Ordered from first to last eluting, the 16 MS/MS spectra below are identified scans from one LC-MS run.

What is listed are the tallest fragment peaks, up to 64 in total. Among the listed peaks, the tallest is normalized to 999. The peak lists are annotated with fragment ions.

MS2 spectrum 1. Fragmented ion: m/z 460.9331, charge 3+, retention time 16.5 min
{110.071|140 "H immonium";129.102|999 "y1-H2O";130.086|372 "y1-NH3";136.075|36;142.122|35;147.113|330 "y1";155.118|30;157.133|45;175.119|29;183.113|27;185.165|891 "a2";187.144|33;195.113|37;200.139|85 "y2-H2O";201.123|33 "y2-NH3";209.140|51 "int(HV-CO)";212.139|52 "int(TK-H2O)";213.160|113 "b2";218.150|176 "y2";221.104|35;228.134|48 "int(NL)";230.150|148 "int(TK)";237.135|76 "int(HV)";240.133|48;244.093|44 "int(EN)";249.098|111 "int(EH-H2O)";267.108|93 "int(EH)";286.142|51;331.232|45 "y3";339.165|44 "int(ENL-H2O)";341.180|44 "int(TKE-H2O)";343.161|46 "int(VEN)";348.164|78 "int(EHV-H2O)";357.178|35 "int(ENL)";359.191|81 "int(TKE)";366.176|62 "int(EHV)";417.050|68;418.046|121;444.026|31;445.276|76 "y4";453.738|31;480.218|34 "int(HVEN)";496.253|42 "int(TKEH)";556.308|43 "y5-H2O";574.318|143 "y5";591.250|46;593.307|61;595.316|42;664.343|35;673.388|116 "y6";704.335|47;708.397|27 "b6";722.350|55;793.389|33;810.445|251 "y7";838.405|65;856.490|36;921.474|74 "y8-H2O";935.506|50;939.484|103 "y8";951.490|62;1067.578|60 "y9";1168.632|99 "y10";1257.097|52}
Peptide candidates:
  VITKEHVENLAK, probability 0.99
Precursor error: +0.1 ppm
Bond coverage: 10 of 11
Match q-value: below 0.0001
Residues whose order the peaks leave open: V1-I2

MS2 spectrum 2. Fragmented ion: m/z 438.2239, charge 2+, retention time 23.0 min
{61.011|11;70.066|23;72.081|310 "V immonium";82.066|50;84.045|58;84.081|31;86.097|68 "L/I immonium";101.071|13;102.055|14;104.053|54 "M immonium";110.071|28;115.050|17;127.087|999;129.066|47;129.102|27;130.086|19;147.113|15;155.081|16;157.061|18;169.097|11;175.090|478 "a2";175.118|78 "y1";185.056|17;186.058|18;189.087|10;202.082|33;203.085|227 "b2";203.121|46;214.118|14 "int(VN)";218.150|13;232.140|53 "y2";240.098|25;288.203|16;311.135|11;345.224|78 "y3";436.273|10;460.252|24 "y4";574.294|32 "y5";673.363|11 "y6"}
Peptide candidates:
  AMVNDIGR, probability 0.99
Precursor error: +0.2 ppm
Bond coverage: 6 of 7
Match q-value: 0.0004
Residues whose order the peaks leave open: A1-M2

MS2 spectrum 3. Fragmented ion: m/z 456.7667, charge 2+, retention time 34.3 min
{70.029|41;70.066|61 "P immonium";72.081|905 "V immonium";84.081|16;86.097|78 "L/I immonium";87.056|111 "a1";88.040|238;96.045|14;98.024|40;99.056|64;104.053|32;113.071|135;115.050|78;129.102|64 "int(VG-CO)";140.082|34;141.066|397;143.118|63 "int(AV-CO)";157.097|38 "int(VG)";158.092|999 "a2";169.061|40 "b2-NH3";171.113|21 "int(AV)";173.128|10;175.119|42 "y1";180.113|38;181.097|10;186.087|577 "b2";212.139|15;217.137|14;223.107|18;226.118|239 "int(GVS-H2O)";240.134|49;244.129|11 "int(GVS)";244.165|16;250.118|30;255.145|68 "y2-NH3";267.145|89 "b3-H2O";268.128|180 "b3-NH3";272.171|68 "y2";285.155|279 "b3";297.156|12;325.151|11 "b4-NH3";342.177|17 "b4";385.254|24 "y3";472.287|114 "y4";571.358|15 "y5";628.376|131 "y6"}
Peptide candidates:
  NAVGVSLPR, probability 0.99
Precursor error: -0.0 ppm
Bond coverage: 7 of 8
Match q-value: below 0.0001
Residues whose order the peaks leave open: N1-A2

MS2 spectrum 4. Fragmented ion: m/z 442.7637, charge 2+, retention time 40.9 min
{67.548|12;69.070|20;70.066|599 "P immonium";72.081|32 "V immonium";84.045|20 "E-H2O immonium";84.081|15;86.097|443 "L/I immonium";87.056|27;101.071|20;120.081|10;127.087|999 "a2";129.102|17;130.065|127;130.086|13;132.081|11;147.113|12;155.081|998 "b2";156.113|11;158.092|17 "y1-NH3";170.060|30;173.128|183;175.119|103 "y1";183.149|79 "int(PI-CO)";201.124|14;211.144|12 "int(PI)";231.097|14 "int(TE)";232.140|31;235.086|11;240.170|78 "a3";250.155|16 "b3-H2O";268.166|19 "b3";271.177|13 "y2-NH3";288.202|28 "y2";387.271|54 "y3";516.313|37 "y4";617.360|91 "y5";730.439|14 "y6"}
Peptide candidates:
  GPITEVLR, probability 0.99
Precursor error: +0.1 ppm
Bond coverage: 6 of 7
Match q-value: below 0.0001
Residues whose order the peaks leave open: G1-P2

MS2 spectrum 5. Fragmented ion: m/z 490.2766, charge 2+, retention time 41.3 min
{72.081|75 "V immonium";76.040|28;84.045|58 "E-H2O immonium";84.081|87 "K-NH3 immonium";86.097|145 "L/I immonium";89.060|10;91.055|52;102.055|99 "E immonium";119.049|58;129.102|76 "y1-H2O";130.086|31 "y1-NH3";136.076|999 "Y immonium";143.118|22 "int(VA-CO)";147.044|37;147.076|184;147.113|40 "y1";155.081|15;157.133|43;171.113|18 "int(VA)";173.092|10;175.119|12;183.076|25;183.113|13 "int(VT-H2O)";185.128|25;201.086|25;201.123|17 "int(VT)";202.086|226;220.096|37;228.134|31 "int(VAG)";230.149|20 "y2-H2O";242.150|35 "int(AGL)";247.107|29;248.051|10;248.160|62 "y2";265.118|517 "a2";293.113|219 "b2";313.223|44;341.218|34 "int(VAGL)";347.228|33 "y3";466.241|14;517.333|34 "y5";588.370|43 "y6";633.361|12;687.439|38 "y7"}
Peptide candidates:
  YEVAGLVTK, probability 0.99
Precursor error: +0.1 ppm
Bond coverage: 6 of 8
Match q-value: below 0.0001
Residues whose order the peaks leave open: Y1-E2, G5-L6

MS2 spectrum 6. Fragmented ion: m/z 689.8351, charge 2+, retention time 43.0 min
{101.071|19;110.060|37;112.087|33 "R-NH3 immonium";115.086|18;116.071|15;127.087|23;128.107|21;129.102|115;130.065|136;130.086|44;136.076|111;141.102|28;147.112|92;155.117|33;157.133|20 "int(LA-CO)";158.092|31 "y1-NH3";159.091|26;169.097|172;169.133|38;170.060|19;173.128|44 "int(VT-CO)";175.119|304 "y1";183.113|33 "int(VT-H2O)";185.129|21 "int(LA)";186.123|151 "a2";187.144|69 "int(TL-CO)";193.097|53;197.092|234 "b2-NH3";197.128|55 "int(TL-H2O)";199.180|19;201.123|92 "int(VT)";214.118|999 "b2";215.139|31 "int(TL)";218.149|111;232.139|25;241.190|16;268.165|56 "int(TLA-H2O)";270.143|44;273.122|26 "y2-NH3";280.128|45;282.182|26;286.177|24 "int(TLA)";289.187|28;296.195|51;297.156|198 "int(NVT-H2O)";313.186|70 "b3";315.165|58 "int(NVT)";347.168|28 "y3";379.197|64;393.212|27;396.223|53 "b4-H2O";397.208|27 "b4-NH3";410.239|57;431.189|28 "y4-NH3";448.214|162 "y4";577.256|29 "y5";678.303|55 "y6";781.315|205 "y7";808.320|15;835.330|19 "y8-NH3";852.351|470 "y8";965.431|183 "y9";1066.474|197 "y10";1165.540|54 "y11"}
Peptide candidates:
  VNVTLACTETGDR, probability 0.99
Precursor error: -0.1 ppm
Bond coverage: 10 of 12
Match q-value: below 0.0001
Residues whose order the peaks leave open: V1-N2, G11-D12

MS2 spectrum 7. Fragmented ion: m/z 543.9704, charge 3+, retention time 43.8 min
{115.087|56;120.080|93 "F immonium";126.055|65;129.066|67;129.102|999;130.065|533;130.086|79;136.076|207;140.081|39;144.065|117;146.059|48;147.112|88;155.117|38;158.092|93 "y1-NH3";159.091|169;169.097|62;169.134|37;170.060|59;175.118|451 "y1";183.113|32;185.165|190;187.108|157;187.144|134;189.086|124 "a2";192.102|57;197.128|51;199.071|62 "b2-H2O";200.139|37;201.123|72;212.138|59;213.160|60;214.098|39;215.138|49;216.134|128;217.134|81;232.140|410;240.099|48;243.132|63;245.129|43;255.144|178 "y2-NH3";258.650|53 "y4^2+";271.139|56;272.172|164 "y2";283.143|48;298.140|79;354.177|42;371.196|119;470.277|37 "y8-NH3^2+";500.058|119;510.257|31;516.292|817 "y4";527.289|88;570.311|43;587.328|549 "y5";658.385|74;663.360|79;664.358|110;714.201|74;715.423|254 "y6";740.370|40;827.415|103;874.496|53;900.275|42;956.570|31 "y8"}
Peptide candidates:
  DTSKLEQIKAPFPR, probability 0.90
Precursor error: +0.5 ppm
Bond coverage: 6 of 13
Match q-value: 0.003
Residues whose order the peaks leave open: D1-E6, Q7-I8, P11-F12

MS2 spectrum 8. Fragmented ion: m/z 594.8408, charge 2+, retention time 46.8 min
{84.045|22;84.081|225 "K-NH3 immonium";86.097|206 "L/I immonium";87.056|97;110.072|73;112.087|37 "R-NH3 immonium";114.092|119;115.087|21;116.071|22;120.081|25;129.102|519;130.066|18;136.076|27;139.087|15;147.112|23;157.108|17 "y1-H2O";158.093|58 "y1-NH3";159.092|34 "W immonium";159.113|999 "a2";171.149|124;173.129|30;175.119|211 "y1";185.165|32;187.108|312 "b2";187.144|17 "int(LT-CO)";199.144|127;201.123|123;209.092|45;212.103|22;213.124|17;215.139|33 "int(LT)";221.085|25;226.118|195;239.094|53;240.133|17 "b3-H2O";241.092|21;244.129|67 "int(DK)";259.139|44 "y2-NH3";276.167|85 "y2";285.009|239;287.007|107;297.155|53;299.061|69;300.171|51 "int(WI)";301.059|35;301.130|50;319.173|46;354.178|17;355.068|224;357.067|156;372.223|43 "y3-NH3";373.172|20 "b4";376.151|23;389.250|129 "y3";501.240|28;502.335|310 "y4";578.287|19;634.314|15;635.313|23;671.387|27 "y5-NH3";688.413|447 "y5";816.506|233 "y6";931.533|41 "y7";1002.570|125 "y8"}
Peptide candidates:
  SVADKWILTR, probability 0.99
Precursor error: +0.7 ppm
Bond coverage: 8 of 9
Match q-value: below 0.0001
Residues whose order the peaks leave open: S1-V2

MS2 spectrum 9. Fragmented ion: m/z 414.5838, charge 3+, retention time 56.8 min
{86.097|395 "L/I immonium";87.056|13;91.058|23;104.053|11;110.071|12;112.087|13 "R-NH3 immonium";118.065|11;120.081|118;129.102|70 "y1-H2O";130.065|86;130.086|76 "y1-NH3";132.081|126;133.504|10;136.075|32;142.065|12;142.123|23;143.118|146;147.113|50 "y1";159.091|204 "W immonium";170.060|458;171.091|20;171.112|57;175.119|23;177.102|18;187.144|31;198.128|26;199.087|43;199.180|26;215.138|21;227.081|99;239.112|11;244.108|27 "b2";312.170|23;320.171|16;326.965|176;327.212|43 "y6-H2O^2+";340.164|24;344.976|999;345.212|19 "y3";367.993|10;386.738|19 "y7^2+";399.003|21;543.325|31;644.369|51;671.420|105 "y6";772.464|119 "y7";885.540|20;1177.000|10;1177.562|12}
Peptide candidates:
  WGILTGIRPTK, probability 0.99
Precursor error: +0.3 ppm
Bond coverage: 5 of 10
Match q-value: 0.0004
Residues whose order the peaks leave open: W1-G2, G6-R8, P9-T10

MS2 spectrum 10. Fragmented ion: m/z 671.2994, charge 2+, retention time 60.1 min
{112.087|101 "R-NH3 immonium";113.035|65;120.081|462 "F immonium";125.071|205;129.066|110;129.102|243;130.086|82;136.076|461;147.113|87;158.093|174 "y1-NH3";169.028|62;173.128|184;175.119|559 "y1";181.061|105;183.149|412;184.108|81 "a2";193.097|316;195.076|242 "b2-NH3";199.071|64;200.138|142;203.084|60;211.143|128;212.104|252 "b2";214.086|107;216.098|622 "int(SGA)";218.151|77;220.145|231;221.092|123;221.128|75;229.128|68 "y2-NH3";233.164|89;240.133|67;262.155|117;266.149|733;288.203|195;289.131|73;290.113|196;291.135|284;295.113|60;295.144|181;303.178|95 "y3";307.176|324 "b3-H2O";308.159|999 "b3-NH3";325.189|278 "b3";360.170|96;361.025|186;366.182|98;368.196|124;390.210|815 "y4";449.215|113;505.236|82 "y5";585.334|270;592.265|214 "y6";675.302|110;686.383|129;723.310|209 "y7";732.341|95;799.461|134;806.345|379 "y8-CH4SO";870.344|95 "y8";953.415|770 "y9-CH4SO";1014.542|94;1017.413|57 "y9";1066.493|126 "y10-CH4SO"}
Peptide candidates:
  NPIFM(ox)MSDSGAR, probability 0.98
Precursor error: -0.8 ppm
Bond coverage: 9 of 11
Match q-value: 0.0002
Residues whose order the peaks leave open: N1-P2, G10-A11

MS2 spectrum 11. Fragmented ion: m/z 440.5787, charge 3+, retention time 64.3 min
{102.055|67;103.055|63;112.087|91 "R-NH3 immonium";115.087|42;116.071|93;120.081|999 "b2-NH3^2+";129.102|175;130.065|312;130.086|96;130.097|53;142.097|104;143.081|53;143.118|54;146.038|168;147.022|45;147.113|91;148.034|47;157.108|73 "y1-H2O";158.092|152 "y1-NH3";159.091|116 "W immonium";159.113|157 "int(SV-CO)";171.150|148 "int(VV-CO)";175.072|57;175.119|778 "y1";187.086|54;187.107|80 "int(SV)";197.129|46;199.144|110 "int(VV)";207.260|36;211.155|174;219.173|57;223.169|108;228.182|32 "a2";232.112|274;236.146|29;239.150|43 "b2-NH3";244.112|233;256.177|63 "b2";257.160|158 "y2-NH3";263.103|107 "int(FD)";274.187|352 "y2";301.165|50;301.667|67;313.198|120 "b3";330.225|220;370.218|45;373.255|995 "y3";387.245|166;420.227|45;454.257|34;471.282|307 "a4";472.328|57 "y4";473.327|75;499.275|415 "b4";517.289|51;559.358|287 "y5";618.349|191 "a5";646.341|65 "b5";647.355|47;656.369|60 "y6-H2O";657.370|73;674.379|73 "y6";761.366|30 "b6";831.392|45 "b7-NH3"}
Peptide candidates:
  RVGWFDSVVVR, probability 0.99
Precursor error: -0.3 ppm
Bond coverage: 9 of 10
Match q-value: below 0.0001
Residues whose order the peaks leave open: R1-V2

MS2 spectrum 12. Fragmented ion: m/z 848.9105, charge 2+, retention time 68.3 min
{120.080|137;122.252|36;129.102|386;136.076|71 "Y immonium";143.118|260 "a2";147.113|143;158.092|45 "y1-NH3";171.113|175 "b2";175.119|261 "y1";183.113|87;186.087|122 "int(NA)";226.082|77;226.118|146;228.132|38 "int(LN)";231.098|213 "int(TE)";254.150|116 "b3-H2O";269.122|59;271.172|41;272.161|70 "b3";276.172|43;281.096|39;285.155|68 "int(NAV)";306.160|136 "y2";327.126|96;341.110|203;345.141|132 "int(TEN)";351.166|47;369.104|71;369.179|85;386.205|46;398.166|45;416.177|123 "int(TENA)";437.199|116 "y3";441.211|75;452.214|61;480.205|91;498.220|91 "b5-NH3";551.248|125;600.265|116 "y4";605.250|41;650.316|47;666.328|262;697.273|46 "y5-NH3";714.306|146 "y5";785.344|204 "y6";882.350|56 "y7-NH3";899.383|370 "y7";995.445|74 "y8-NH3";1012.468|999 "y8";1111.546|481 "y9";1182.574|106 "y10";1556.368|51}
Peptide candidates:
  AVTENAVLNANYMMR, probability 0.98
Precursor error: -0.5 ppm
Bond coverage: 12 of 14
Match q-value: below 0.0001
Residues whose order the peaks leave open: A1-V2, E4-N5

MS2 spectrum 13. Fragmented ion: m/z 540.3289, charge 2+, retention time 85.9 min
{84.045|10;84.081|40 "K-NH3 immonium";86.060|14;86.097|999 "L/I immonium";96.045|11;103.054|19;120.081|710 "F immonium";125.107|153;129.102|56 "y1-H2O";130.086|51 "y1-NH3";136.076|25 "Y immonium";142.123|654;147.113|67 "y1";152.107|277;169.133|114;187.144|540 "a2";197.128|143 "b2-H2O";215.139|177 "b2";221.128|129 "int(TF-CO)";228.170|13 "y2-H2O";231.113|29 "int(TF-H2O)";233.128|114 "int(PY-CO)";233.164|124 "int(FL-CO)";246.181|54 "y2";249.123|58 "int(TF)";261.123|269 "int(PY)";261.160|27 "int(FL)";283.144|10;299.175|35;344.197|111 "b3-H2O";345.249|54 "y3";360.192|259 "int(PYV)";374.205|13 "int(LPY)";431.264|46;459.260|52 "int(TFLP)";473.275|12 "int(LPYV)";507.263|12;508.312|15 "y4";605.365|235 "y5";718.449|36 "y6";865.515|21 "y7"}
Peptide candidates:
  LTFLPYVVK, probability 0.99
Precursor error: +0.5 ppm
Bond coverage: 7 of 8
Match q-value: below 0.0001
Residues whose order the peaks leave open: L1-T2

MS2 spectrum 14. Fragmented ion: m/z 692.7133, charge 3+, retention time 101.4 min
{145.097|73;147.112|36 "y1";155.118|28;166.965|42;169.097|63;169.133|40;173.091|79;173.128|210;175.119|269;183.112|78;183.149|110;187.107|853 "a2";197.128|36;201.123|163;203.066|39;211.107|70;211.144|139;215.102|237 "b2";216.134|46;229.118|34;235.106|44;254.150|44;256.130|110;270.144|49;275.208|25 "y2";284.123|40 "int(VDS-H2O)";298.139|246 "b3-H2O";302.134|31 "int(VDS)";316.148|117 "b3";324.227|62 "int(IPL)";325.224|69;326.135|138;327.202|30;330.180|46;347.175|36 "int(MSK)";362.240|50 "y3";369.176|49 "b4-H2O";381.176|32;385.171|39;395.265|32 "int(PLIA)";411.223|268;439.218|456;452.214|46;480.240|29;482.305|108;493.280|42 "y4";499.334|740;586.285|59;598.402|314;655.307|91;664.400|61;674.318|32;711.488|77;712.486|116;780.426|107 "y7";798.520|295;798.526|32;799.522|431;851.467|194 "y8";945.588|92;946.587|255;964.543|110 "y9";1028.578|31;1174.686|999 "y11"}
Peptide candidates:
  DVTATVDSIPLIASSIMSKK, probability 0.99
Precursor error: -0.2 ppm
Bond coverage: 10 of 19
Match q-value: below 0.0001
Residues whose order the peaks leave open: D1-V2, A4-I9, P10-L11, S14-I16

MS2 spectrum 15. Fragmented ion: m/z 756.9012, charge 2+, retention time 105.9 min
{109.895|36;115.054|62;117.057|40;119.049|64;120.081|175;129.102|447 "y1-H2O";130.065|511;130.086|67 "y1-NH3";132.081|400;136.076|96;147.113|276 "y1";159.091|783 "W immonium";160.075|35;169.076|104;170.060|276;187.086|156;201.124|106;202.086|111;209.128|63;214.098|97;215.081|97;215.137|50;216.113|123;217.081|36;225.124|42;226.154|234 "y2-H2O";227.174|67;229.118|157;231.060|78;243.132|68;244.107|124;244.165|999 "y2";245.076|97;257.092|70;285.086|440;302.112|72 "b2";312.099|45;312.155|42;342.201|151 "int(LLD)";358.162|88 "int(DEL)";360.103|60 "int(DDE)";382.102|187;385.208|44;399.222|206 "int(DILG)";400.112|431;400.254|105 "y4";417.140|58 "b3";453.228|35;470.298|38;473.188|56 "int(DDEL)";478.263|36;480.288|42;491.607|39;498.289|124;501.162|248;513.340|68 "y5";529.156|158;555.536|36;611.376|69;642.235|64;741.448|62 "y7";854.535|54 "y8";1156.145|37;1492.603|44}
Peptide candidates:
  WDDELLDILGVPK, probability 0.99
Precursor error: +0.5 ppm
Bond coverage: 8 of 12
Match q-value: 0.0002
Residues whose order the peaks leave open: W1-D2, E4-L5, D7-I8, G10-V11

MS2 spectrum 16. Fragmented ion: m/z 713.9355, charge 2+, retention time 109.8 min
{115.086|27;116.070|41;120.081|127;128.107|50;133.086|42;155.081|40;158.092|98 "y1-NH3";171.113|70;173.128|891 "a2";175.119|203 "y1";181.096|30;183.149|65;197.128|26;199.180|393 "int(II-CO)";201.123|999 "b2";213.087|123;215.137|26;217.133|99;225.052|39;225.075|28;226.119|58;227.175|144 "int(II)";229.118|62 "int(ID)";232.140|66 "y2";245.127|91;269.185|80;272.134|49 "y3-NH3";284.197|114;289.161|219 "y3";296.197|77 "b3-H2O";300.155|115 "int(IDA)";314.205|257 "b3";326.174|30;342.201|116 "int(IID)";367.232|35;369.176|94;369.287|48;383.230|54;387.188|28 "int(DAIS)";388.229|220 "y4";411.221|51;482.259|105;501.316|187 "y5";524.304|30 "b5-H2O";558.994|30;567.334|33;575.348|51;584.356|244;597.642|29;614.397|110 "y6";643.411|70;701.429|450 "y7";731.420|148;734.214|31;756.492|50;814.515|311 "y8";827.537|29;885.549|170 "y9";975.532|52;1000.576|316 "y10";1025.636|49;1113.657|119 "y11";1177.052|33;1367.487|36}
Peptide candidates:
  SIIIDAISLLVGGR, probability 0.99
Precursor error: +0.7 ppm
Bond coverage: 12 of 13
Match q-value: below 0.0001
Residues whose order the peaks leave open: S1-I2
Likely interfering peptide: EADGGIFAIGNAPTALLELIR, charge 3, m/z 714.39; its peaks: y5 643.411, y6 756.492, y7 827.537, y9 1025.636

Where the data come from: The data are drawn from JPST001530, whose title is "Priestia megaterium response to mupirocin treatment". Species: Priestia megaterium NBRC 15308 = ATCC 14581. The study examines the expression of two isoleucyl-tRNA synthetase genes (ileS1, constitutive; ileS2, stress-induced and conferring mupirocin resistance) in Priestia megaterium. Cells were grown under control conditions and with mupirocin, and their proteomes were analysed. Sample conditions: strain: NBRC 15308 (ATCC 14581). Enzyme used for proteolysis: trypsin. Measurements were performed with Q Exactive as the instrument.